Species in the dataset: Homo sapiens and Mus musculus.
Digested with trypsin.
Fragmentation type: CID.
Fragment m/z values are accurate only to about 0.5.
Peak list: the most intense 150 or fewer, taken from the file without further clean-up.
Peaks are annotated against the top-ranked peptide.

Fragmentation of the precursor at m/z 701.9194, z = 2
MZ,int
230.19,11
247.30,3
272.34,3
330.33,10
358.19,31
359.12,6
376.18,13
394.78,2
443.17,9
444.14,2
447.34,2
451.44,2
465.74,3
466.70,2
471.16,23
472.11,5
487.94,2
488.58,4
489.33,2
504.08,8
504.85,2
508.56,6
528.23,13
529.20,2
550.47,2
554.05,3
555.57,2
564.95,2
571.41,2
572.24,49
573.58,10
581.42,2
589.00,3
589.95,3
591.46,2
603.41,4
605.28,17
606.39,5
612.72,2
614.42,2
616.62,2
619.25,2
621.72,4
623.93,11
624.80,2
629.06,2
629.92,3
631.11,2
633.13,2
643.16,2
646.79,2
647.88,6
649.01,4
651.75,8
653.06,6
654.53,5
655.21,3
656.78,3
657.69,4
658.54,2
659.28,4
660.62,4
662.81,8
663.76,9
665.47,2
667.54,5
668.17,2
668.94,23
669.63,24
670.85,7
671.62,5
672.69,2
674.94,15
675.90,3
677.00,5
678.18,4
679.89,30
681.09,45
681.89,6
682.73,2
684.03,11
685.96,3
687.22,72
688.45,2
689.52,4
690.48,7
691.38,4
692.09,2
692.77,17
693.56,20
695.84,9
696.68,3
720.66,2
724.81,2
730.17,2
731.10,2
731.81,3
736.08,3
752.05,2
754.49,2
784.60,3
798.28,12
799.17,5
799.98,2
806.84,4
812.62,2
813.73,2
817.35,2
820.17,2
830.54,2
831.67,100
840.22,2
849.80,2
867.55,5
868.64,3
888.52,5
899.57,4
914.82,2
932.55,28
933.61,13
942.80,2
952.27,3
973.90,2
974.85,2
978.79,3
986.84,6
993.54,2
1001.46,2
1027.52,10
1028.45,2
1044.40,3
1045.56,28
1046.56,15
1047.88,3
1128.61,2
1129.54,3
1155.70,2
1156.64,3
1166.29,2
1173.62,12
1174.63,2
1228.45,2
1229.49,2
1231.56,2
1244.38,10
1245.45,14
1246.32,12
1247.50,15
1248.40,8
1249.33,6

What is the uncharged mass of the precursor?
1401.824 Da [(m/z − 1.00728) × 2].

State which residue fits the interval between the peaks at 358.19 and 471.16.
Subtraction gives 112.97, which matches the residue mass of leucine or isoleucine (L/I) (113.08).

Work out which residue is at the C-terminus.
Lysine, symbol K.

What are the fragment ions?
y1 at 376.18, y2 at 504.08, y3 at 605.28, y5 at 831.67, y6 at 932.55, y7 at 1045.56, b1 at 358.19, b2 at 471.16, b3 at 572.24, b5 at 798.28, b7 at 1027.52, a1 at 330.33, a2 at 443.17, prec-H2O^2 at 692.77, b2 iso1 at 472.11, y3 iso1 at 606.39, b5 iso1 at 799.17, y6 iso1 at 933.61, y7 iso1 at 1046.56

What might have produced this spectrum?
[TMT6plex]-QITPETQK[TMT6plex]
ID confidence: almost certain